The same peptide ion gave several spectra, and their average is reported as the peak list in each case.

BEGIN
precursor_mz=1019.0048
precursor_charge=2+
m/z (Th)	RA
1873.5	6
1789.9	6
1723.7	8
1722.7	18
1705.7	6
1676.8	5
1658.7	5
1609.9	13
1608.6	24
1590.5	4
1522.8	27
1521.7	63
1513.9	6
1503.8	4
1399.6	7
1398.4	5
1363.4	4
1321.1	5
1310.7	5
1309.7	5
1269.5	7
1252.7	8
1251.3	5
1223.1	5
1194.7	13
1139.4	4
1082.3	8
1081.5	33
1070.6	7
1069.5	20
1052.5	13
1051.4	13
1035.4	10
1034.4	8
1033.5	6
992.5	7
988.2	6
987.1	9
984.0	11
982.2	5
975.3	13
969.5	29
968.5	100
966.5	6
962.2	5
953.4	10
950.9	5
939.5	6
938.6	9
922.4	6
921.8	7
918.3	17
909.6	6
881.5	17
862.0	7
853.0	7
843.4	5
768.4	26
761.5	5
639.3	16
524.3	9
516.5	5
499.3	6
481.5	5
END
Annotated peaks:
- y4, 524.3
- y5, 639.3
- y6, 768.4
- y7, 881.5
- y8, 968.5
- y9, 1081.5
- y10, 1194.7
- y11, 1309.7
- y13, 1521.7
- y13++, 761.5
- y14, 1608.6
- y15, 1722.7
- y15++, 862.0
- y16++, 918.3
- y17++, 962.2
- b8, 843.4
- b10, 1069.5
- b12, 1269.5
- b14, 1513.9
- b15, 1676.8
- b16, 1789.9
- y13-H2O, 1503.8
- y15-NH3, 1705.7
- b5-NH3, 499.3
- b9-H2O, 938.6
- b10-H2O, 1051.4
- b11-NH3, 1139.4
- b12-NH3, 1252.7
- b15-H2O, 1658.7
- y8 isotope, 969.5
- b10 isotope, 1070.6
- y9 isotope, 1082.3
- y13 isotope, 1522.8
- y15 isotope, 1723.7
Best hit: NSLNSPDDLISLEDYITK [secure]
Modifications: none
Elemental formula: C88H141N21O34
Calculated mass: 2035.9950 Da
Matched intensity: 72%
Bonds covered: 15 of 17
Organism: Schizosaccharomyces pombe
Residues whose order the peaks leave open: P6-D7, T17-K18

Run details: Source organism: Schizosaccharomyces pombe. Fragmentation was carried out by CID. MS2 resolution: low (0.5 m/z tolerance).